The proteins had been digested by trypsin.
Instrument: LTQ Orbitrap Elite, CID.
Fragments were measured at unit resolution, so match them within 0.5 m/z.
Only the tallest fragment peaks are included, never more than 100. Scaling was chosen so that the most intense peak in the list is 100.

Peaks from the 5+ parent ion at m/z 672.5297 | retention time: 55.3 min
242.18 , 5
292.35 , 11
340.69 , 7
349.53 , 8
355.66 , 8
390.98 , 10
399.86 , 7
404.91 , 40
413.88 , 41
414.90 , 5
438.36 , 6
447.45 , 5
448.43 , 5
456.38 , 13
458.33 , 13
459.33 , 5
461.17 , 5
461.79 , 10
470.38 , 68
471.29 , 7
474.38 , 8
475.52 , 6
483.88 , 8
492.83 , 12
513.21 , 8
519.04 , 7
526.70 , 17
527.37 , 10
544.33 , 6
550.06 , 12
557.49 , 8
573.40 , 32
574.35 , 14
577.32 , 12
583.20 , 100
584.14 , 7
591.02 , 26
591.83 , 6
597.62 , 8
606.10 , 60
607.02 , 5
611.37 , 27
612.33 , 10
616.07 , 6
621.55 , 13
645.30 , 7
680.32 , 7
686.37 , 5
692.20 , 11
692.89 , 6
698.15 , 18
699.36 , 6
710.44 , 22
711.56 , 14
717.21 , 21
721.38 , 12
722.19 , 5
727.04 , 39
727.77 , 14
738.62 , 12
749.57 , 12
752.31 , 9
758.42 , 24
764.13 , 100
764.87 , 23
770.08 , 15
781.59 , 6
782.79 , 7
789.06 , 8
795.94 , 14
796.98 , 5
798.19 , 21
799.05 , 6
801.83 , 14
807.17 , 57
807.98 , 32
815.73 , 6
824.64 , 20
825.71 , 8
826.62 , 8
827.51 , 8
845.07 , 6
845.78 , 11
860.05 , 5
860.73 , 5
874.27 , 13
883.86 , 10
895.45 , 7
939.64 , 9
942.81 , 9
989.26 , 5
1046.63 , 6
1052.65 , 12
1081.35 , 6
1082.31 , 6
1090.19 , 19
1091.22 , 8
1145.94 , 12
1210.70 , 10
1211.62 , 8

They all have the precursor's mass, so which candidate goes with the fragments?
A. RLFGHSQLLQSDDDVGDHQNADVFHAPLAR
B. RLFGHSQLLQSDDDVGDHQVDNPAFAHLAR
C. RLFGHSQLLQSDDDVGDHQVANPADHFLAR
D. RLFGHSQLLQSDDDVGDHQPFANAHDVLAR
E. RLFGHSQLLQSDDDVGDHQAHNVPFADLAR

RLFGHSQLLQSDDDVGDHQPFANAHDVLAR (D). Matches among the b and y ions: 36 for A, 33 for B, 35 for C, 46 for D and 34 for E.

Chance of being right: 99%
Ions assigned: 242.18 is a2+; 413.88 is b7++; 456.38 is b4-H2O+; 458.33 is y4+; 459.33 is y4+ isotope; 470.38 is b8++; 474.38 is b4+; 483.88 is y9++; 557.49 is y10++; 573.40 is y5+; 574.35 is y5+ isotope; 583.20 is y16+++; 591.02 is b10++; 606.10 is y11++; 611.37 is b5+; 612.33 is b5+ isotope; 621.55 is y17+++; 680.32 is b6-H2O+; 710.44 is y6+; 717.21 is b19+++; 727.04 is y20+++; 738.62 is y13++; 749.57 is b13++ or b20+++; 781.59 is y7+; 795.94 is y14++; 807.17 is b14++; 824.64 is y15++; 826.62 is b7+; 874.27 is y16++; 895.45 is y8+; 939.64 is b8+; 942.81 is b17++; 989.26 is y18++; 1046.63 is y19++; 1052.65 is b9+; 1090.19 is y20++; 1210.70 is y11+ or y22++